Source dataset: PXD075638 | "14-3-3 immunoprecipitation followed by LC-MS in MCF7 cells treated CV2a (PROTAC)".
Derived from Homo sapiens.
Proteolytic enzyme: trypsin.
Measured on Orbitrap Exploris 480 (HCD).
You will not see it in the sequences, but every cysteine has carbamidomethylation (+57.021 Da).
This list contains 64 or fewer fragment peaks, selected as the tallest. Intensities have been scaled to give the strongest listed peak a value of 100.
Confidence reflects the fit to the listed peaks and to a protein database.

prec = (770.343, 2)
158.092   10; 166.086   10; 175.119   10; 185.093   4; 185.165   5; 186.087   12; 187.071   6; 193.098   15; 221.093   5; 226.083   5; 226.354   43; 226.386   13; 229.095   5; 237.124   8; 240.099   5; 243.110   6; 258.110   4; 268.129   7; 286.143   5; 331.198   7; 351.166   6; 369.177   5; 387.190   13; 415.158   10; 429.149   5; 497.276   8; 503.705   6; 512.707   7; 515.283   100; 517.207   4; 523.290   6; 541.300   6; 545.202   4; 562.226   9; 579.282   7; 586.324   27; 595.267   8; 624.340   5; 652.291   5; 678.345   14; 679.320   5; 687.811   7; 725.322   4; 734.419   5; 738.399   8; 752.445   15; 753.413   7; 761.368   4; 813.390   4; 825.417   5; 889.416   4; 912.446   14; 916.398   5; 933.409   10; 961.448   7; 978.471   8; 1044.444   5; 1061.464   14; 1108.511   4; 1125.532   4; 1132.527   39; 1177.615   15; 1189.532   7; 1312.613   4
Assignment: ADNNFNKEQQNAF, probability 0.99
Chemical formula: C65H94N20O24
Explained intensity: 21%
Protein match: Immunoglobulin G-binding protein A (spa, P38507)
Residues: 154-166
Species: Staphylococcus aureus
Neutral mass: 1538.671 Da
Annotation:
- 166.086: y1
- 237.124: y2
- 351.166: y3
- 978.471: y8
- 1125.532: y9
- 187.071: b2
- 415.158: b4
- 562.226: b5
- 933.409: b8
- 1061.464: b9
- 1189.532: b10
- 595.267: b10²⁺
- 652.291: b11²⁺
- 687.811: b12²⁺
- 961.448: y8-NH3
- 1108.511: y9-NH3
- 545.202: b5-NH3
- 1044.444: b9-NH3